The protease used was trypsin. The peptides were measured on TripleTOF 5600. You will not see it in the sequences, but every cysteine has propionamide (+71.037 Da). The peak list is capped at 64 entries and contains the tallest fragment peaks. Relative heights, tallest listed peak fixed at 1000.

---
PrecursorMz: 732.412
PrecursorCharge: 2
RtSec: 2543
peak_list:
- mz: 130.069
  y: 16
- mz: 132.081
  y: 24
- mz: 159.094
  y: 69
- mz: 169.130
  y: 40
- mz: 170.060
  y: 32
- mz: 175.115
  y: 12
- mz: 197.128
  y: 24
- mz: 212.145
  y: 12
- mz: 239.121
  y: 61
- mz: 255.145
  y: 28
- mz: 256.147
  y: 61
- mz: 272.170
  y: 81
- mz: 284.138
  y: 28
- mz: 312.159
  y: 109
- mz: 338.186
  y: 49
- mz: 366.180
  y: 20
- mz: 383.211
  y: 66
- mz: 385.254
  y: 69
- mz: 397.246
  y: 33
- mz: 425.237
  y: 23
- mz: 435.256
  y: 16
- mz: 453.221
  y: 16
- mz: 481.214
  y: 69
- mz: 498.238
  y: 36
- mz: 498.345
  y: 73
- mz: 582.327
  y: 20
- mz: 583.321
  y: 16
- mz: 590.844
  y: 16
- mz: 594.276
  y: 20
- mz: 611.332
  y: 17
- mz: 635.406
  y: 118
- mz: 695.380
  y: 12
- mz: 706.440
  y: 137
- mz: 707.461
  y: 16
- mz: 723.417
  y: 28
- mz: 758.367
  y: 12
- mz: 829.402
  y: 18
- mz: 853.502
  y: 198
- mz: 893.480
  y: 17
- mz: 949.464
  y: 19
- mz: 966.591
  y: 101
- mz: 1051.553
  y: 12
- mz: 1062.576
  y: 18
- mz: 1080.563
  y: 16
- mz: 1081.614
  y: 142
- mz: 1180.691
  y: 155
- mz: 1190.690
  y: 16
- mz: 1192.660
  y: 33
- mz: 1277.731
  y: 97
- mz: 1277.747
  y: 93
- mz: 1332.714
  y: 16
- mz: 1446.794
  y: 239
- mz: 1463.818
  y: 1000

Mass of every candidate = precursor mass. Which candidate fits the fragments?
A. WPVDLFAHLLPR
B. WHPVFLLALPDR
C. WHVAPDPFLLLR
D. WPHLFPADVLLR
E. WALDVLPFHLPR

A fits best. Count of matched b and y ions: 16 for A, 2 for B, 2 for C, 5 for D and 5 for E.

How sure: 99%
Fragment ions: 175.115 is y1, 272.170 is y2, 385.254 is y3, 498.345 is y4, 635.406 is y5, 706.440 is y6, 853.502 is y7, 966.591 is y8, 1081.614 is y9, 1180.691 is y10, 590.844 is y10^2, 1277.731 is y11, 284.138 is b2, 383.211 is b3, 498.238 is b4, 1192.660 is b10, 255.145 is y2-NH3, 582.327 is y10-NH3^2, 256.147 is a2, 723.417 is parent-H2O^2, 1463.818 is parent, 197.128 is internal-PV, 425.237 is internal-PVDL, 159.094 is W immonium